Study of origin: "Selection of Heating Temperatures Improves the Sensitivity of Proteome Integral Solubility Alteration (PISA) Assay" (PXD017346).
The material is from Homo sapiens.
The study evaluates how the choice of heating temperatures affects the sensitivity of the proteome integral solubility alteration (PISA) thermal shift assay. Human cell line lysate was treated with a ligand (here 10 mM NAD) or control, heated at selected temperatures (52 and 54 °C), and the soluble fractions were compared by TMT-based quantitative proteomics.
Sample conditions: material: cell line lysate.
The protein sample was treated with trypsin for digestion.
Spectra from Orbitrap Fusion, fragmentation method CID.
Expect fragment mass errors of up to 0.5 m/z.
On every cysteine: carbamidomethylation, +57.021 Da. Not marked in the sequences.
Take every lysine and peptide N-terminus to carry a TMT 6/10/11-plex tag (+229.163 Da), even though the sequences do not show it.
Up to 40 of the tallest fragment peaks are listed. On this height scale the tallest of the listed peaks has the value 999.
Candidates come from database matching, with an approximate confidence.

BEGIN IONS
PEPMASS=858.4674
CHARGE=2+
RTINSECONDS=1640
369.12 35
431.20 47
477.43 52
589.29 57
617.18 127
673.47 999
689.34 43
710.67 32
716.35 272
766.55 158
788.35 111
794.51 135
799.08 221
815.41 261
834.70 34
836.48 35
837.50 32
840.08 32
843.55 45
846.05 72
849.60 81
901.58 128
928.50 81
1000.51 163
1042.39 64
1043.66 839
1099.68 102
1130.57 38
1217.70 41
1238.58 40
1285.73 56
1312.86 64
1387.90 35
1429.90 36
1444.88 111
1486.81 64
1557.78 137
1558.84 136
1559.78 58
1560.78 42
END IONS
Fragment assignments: y6 673.47; y7 788.35; y8 901.58; y9 1000.51; y10 1099.68; y11 1285.73; y13 1429.90; b3 431.20; b4 617.18; b5 716.35; b6 815.41; b7 928.50; b8 1043.66; b9 1130.57; b10 1217.70; b12 1444.88; y3-NH3 369.12; b11-H2O 1312.86; a4 589.29; parent-H2O++ 849.60
Proposed peptide: GGSWVVIDSSINPR
Conf.: very strong, 99%
Chemical formula: C73[13C]4H123N20[15N]O23; Calculated monoisotopic mass: 1714.9205 Da; Intensity explained: 71%; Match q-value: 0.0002; From protein: Acetyl-CoA carboxylase 1 (ACACA, Q13085); Measured neutral mass: 1714.920 Da; Residues the ladder does not order: G2-S3, I11-N12, P13-R14